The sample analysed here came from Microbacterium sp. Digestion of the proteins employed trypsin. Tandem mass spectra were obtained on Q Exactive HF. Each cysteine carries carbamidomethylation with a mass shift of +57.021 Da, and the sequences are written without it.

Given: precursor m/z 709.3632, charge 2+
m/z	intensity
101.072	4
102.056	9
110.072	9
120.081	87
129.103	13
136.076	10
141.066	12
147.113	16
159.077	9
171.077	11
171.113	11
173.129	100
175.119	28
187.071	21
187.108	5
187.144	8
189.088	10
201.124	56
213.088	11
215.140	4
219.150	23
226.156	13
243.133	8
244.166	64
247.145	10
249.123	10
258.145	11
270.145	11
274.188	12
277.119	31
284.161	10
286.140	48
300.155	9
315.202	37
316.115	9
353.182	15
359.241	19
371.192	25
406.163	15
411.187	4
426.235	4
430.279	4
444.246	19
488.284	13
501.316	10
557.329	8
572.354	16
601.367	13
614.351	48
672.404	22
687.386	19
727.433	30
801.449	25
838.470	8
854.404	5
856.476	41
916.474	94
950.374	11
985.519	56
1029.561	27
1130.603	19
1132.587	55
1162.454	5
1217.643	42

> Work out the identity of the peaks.
147.113 -> y1 +K, 244.166 -> y2 +P, 315.202 -> y3 +A, 444.246 -> y4 +E, 557.329 -> y5 +L, 614.351 -> y6 +G, 727.433 -> y7 +L, 856.476 -> y8 +E, 985.519 -> y9 +E, 1132.587 -> y10 +F, 187.071 -> b2 +AD, 286.140 -> b3 +V, 129.103 -> y1-H2O, 226.156 -> y2-H2O, 426.235 -> y4-H2O, 838.470 -> y8-H2O, 159.077 -> a2, 258.145 -> a3, 300.155 -> int. ELG, 371.192 -> int. GLEA, 406.163 -> int. FEE, 102.056 -> Imm-E, 120.081 -> Imm-F

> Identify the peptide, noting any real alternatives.
ADVFEELGLEAPK (very high, 99%)